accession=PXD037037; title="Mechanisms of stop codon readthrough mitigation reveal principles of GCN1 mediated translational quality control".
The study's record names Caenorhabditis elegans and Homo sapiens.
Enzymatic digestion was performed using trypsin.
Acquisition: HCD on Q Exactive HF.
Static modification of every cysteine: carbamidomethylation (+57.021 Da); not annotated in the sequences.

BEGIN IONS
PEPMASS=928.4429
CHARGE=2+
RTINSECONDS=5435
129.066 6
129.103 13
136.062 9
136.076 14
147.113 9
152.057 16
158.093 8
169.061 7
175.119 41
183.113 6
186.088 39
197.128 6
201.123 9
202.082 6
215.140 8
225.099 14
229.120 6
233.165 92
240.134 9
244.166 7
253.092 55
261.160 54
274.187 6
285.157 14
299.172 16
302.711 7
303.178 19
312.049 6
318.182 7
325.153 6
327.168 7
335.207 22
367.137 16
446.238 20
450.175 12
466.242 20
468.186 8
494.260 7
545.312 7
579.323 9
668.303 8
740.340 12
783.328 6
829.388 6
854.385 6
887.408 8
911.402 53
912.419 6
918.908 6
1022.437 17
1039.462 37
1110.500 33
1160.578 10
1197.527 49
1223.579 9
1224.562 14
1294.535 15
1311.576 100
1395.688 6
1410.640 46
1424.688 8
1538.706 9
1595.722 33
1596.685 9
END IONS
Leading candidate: FIGQVNSAQGN[Deamidated]CLYQR [fairly confident]
PTMs: deamidation on N11
Calculated monoisotopic mass: 1854.8683 Da
Precursor mass error: +1.6 ppm
Bond coverage: 13 of 15
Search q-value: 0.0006
Protein match: CUB domain-containing protein (CELE_H34I24.2, O76672)
Protein positions: 229-244
Species: Caenorhabditis elegans
Observed mass: 1854.871 Da
Interpreted peaks:
m/z 136.076: immonium Y
m/z 158.093: y1-17
m/z 175.119: y1
m/z 186.088: internal GQ
m/z 202.082: internal NS
m/z 233.165: a2
m/z 261.160: b2
m/z 285.157: internal GQV
m/z 299.172: internal IGQ
m/z 303.178: y2
m/z 318.182: b3
m/z 446.238: b4
m/z 466.242: y3
m/z 545.312: b5
m/z 579.323: y4
m/z 854.385: y6
m/z 911.402: y7
m/z 1022.437: y8-17
m/z 1039.462: y8
m/z 1110.500: y9
m/z 1197.527: y10
m/z 1294.535: y11-17
m/z 1311.576: y11
m/z 1410.640: y12
m/z 1538.706: y13
m/z 1595.722: y14